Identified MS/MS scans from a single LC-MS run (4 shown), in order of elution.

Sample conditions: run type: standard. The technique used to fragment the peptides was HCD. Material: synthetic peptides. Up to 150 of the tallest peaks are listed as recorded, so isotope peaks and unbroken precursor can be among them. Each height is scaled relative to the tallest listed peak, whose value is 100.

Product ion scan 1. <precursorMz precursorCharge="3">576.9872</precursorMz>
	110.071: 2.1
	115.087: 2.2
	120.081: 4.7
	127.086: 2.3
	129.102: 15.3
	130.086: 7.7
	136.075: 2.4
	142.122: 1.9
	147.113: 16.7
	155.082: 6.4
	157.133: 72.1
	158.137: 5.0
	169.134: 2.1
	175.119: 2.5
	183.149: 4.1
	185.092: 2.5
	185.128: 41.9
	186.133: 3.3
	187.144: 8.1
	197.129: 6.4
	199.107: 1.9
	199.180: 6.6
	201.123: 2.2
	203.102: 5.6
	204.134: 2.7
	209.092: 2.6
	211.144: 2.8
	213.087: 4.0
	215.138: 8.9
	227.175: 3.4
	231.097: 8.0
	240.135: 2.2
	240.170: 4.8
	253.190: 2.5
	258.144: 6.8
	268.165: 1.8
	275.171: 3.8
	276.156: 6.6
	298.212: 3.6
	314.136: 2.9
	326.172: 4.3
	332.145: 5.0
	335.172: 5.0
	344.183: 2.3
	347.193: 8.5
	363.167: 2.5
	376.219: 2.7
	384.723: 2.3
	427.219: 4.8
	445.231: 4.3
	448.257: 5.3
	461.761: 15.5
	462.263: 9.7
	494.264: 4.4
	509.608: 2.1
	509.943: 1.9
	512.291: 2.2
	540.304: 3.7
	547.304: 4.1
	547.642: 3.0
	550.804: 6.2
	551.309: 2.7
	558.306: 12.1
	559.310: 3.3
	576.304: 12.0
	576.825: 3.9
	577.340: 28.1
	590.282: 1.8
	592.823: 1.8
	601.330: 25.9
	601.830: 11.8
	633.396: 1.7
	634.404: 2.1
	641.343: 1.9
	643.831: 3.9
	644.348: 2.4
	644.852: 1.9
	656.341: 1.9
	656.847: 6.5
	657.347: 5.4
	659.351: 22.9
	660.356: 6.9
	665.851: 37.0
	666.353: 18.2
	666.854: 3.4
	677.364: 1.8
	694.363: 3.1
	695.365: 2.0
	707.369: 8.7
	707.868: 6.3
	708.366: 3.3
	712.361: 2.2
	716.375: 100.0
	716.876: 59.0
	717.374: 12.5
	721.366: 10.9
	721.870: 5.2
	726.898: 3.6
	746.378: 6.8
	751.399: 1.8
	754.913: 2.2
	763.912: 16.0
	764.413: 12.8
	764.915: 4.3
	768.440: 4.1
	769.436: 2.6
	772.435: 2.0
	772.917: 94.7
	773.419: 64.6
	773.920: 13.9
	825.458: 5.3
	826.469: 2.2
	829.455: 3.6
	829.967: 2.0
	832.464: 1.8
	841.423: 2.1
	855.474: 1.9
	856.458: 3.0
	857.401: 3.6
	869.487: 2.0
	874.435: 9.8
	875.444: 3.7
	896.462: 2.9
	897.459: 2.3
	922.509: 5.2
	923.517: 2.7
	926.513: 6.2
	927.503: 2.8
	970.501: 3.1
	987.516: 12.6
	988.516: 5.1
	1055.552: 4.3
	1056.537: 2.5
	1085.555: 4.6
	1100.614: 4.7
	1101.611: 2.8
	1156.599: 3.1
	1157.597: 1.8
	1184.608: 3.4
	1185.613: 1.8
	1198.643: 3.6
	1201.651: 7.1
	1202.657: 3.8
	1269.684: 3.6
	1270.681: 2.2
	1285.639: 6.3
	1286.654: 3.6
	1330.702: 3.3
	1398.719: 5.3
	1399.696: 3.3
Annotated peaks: y1-18 = 129.10; y1-17 = 130.09; y1 = 147.11; a2 = 157.13; a2 M+1 = 158.14; b2 = 185.13; b2 M+1 = 186.13; internal-LT-28 = 187.14; internal-LT-18 = 197.13; internal-LL-28 = 199.18; internal-TE-28 = 203.10; internal-TE-18 = 213.09; internal-LT = 215.14; internal-LL = 227.18; internal-TE = 231.10; y2-18 = 258.14; y2 = 276.16; b3 = 298.21; internal-TET-18 = 314.14; internal-LTE-18 = 326.17; internal-TET = 332.15; internal-LTE = 344.18; y3 = 347.19; internal-LTET = 445.23; y8^2 = 494.26; internal-LQRN = 512.29; y9^2 = 550.80; y9^2 M+1 = 551.31; y5 = 590.28; y10-17^2 = 592.82; y10^2 = 601.33; y10^2 M+1 = 601.83; y11-18^2 = 656.85; y11-18^2 M+1 = 657.35; y11^2 = 665.85; y11^2 M+1 = 666.35; y11^2 M+2 = 666.85; y12-18^2 = 707.37; y12-18^2 M+1 = 707.87; y12-18^2 M+2 = 708.37; y12^2 = 716.38; y12^2 M+1 = 716.88; y12^2 M+2 = 717.37; y6 = 746.38; y13-18^2 = 763.91; y13-18^2 M+1 = 764.41; y13-18^2 M+2 = 764.92; y13^2 = 772.92; y13^2 M+1 = 773.42; y13^2 M+2 = 773.92; y14^2 = 829.46; y7 = 874.44; y7 M+1 = 875.44; y8-17 = 970.50; y8 = 987.52; y8 M+1 = 988.52; y9 = 1100.61; y9 M+1 = 1101.61; y10 = 1201.65; y10 M+1 = 1202.66; y11 = 1330.70
Peptide call: ALLTETLLQRNEAEK (prob. 99%)
Intensity explained: 70%; Bond coverage: 13 of 14; Neutral mass: 1727.940 Da

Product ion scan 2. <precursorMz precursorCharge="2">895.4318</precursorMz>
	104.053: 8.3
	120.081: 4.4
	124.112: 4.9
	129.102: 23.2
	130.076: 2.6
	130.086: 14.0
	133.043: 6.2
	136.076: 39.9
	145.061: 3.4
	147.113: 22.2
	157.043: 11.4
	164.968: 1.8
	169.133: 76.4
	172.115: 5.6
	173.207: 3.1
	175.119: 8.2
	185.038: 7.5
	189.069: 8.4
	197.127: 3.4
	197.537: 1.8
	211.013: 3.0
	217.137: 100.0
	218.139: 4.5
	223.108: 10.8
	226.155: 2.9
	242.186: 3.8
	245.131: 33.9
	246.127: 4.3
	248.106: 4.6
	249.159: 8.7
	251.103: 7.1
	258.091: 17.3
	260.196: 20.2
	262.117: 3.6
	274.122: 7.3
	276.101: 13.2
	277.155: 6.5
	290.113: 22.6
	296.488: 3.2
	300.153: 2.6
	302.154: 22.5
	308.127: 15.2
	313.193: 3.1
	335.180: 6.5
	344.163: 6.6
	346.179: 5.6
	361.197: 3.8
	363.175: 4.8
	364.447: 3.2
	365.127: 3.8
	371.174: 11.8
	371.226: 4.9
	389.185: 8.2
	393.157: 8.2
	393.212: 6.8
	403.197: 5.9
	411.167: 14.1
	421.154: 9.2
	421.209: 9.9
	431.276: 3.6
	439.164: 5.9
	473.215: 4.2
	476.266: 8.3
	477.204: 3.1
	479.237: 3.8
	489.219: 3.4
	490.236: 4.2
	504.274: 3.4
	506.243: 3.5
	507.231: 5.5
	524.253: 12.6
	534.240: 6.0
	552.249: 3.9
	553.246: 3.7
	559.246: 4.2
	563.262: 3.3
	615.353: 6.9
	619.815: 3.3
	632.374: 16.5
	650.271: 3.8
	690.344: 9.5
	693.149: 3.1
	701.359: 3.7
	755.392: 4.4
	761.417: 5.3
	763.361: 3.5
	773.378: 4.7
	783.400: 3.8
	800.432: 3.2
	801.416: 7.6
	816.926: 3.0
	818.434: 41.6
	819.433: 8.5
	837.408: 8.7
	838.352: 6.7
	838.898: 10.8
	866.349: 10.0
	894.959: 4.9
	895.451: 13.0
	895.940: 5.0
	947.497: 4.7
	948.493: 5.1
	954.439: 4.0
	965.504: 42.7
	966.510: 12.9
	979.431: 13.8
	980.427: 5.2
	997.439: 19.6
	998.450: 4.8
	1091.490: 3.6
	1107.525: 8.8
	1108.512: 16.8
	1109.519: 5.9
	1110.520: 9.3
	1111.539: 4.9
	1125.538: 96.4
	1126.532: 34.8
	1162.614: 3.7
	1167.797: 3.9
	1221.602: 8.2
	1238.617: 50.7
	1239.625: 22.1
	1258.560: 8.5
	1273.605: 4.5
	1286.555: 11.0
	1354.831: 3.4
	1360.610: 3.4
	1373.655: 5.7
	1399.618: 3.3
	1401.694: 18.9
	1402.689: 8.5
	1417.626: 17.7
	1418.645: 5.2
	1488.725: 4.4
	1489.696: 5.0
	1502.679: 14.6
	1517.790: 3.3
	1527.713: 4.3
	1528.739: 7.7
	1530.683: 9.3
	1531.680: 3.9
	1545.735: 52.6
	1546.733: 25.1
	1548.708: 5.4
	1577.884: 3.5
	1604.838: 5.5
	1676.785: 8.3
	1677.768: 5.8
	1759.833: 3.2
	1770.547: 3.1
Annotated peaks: Imm-M = 104.05; Imm-F = 120.08; y1-18 = 129.10; y1-17 = 130.09; Imm-C(cam) = 133.04; Imm-Y = 136.08; internal-GS = 145.06; y1 = 147.11; internal-MG = 189.07; a2 = 217.14; a2 M+1 = 218.14; internal-SY-28 = 223.11; y2-18 = 242.19; b2 = 245.13; internal-LC[Carbamidomethyl]-28 = 246.13; internal-YL-28 = 249.16; internal-SY = 251.10; internal-MGS-18 = 258.09; y2 = 260.20; internal-LC[Carbamidomethyl] = 274.12; internal-MGS = 276.10; internal-YL = 277.16; internal-GSY-18 = 290.11; b3 = 302.15; internal-GSY = 308.13; internal-C[Carbamidomethyl]FG = 365.13; b4-18 = 371.17; y3-18 = 371.23; b4 = 389.19; internal-GSYL = 421.21; internal-MGSY = 439.16; y4 = 476.27; a5 = 524.25; b5-18 = 534.24; b5 = 552.25; y9^2 = 563.26; y5-17 = 615.35; y10^2 = 619.82; y5 = 632.37; y11^2 = 701.36; y6 = 761.42; y13^2 = 773.38; y7-18 = 800.43; y7-17 = 801.42; y7 = 818.43; y7 M+1 = 819.43; y14^2 = 838.90; y8-18 = 947.50; y8-17 = 948.49; b8-18 = 954.44; y8 = 965.50; y8 M+1 = 966.51; y9-18 = 1107.53; y9-17 = 1108.51; y9-17 M+1 = 1109.52; y9 = 1125.54; y9 M+1 = 1126.53; y10-17 = 1221.60; y10 = 1238.62; y10 M+1 = 1239.63; y11 = 1401.69; y11 M+1 = 1402.69; y12 = 1488.73; a13 = 1502.68; y13-18 = 1527.71; y13-17 = 1528.74; b13 = 1530.68; b13 M+1 = 1531.68; y13 = 1545.74; y13 M+1 = 1546.73; y14 = 1676.79
Peptide call: IMGSYLC[Carbamidomethyl]FGERSELK (prob. 99%)
Intensity explained: 68%; Bond coverage: 13 of 14; Neutral mass: 1788.849 Da

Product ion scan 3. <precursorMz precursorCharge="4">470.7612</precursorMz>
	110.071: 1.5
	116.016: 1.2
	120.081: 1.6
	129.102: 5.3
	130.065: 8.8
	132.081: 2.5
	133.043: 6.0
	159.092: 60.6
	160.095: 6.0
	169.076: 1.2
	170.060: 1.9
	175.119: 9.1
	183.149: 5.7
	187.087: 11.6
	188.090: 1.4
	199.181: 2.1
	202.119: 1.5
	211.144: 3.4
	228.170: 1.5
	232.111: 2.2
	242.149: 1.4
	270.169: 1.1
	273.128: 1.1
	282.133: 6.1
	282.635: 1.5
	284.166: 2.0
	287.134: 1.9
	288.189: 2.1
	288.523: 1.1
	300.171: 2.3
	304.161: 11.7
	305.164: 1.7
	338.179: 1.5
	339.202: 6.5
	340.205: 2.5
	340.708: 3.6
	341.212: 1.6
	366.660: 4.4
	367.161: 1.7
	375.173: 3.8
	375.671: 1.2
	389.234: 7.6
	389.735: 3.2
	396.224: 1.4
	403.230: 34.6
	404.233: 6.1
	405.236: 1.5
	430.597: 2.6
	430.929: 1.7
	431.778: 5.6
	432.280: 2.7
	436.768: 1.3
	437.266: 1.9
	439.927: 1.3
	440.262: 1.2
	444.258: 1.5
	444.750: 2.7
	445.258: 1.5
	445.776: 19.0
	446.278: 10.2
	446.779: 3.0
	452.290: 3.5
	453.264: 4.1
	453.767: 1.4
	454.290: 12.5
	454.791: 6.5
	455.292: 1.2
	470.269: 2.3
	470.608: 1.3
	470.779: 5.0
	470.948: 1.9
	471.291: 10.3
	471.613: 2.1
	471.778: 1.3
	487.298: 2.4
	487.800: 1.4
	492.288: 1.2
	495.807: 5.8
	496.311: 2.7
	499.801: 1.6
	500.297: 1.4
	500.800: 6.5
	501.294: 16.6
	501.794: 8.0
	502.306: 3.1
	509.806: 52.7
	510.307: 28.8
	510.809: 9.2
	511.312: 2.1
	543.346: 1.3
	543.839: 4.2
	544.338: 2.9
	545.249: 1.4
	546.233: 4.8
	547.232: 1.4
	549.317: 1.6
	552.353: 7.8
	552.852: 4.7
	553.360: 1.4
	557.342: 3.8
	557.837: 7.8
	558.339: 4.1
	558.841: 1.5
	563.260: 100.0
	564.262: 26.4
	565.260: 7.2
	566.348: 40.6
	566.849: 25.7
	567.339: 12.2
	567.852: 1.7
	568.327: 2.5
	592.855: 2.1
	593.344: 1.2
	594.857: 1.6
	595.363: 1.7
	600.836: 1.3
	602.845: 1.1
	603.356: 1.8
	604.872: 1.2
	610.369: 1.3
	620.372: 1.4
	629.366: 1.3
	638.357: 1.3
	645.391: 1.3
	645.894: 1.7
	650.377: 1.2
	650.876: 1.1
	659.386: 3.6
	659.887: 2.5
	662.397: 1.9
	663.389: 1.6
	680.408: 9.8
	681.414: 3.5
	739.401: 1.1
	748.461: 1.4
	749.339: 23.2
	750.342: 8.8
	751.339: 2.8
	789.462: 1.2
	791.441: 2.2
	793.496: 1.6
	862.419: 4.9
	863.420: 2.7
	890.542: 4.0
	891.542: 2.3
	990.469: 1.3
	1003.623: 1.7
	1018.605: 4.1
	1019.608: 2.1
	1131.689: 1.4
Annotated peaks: Imm-H = 110.07; Imm-C(cam) = 133.04; Imm-W = 159.09; Imm-W M+1 = 160.10; y1 = 175.12; internal-LP-28 = 183.15; y3^2 = 202.12; internal-LP = 211.14; internal-IQ = 242.15; y4-18^2 = 273.13; y4^2 = 282.13; y4^2 M+1 = 282.64; b5^2 = 284.17; y2-17 = 287.13; internal-LW = 300.17; y2 = 304.16; y2 M+1 = 305.16; internal-ISH = 338.18; internal-PIQ = 339.20; internal-PIQ M+1 = 340.21; b6^2 = 340.71; b6^2 M+1 = 341.21; y5-17^2 = 366.66; y5-17^2 M+1 = 367.16; y5^2 = 375.17; y5^2 M+1 = 375.67; b7^2 = 389.23; b7^2 M+1 = 389.74; y3 = 403.23; y3 M+1 = 404.23; y3 M+2 = 405.24; b8-18^2 = 436.77; b8-17^2 = 437.27; b11^3 = 439.93; b11^3 M+1 = 440.26; b8^2 = 445.78; b8^2 M+1 = 446.28; b8^2 M+2 = 446.78; internal-LPIQ = 452.29; b9-18^2 = 500.80; b9-17^2 = 501.29; b9-17^2 M+1 = 501.79; b9^2 = 509.81; b9^2 M+1 = 510.31; b9^2 M+2 = 510.81; b9^2 M+3 = 511.31; y4-18 = 545.25; y4-17 = 546.23; y4-17 M+1 = 547.23; b5-18 = 549.32; b10-18^2 = 557.34; b10-17^2 = 557.84; b10-17^2 M+1 = 558.34; b10-17^2 M+2 = 558.84; y4 = 563.26; y4 M+1 = 564.26; b10^2 = 566.35; b10^2 M+1 = 566.85; b11-18^2 = 650.38; b11-18^2 M+1 = 650.88; b11^2 = 659.39; b11^2 M+1 = 659.89; b6-18 = 662.40; b6 = 680.41; b6 M+1 = 681.41; b12^2 = 739.40; y5 = 749.34; y5 M+1 = 750.34; y5 M+2 = 751.34; y6 = 862.42; y6 M+1 = 863.42; b8 = 890.54; b8 M+1 = 891.54; b9 = 1018.61; b9 M+1 = 1019.61; b10 = 1131.69
Peptide call: KTISHLPIQLWC[Carbamidomethyl]VER (prob. 99%)
Intensity explained: 76%; Bond coverage: 10 of 14; Neutral mass: 1879.016 Da

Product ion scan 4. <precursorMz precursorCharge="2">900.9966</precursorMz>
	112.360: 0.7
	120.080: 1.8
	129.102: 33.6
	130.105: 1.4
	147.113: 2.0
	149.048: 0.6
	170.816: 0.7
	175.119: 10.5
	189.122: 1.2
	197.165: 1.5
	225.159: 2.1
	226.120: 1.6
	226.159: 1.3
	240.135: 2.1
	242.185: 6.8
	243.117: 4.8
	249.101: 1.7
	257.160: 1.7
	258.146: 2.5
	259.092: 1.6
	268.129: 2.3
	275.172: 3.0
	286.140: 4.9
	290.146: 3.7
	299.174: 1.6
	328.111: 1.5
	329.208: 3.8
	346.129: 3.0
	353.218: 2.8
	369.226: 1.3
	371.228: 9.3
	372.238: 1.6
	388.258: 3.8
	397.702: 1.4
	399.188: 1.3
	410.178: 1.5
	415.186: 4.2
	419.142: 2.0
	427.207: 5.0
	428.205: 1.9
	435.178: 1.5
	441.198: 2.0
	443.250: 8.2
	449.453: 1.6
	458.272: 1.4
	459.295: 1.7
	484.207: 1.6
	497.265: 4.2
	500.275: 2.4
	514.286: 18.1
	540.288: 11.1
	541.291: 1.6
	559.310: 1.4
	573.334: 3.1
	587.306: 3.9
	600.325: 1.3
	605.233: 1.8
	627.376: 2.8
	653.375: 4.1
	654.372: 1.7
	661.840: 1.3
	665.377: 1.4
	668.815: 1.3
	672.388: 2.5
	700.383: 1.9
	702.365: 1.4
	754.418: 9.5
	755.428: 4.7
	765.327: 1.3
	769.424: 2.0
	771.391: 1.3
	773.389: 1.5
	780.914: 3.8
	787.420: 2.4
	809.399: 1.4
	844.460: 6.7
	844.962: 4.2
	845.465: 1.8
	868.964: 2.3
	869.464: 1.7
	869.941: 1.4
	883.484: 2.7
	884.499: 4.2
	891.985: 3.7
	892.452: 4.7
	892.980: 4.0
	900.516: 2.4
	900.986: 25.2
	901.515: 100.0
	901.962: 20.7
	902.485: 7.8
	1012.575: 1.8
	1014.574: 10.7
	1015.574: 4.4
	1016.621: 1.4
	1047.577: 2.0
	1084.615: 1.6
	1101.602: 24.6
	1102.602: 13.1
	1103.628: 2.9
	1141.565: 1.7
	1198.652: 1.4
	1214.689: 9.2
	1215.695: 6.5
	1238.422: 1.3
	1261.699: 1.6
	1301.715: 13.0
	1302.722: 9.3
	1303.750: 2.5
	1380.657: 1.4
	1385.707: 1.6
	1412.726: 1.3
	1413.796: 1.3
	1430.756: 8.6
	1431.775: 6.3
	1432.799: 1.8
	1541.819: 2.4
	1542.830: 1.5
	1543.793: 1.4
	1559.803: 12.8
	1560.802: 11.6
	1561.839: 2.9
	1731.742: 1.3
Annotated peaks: Imm-F = 120.08; y1 = 175.12; b2-17 = 225.16; internal-KE-18 = 240.14; b2 = 242.19; internal-KE = 258.15; internal-EE = 259.09; y2 = 290.15; b3-18 = 353.22; b3 = 371.23; y3-17 = 410.18; y3 = 427.21; b4 = 500.28; y4 = 540.29; y4 M+1 = 541.29; a5 = 559.31; b5 = 587.31; y5 = 653.38; a6 = 672.39; b6 = 700.38; y6 = 754.42; y13-18^2 = 771.39; b7 = 787.42; y14^2 = 844.46; y14^2 M+1 = 844.96; y14^2 M+2 = 845.47; b8-17 = 883.48; precursor-18^2 = 891.99; y8 = 1014.57; y8 M+1 = 1015.57; b9 = 1047.58; y9 = 1101.60; y9 M+1 = 1102.60; y10 = 1214.69; y10 M+1 = 1215.70; b11 = 1261.70; y11 = 1301.72; y11 M+1 = 1302.72; y12-18 = 1412.73; y12 = 1430.76; y13-18 = 1541.82; y13-18 M+1 = 1542.83; y13 = 1559.80; y13 M+1 = 1560.80
Peptide call: LKEESLSLFTILHDR (prob. 99%)
Intensity explained: 40%; Bond coverage: 13 of 14; Neutral mass: 1799.979 Da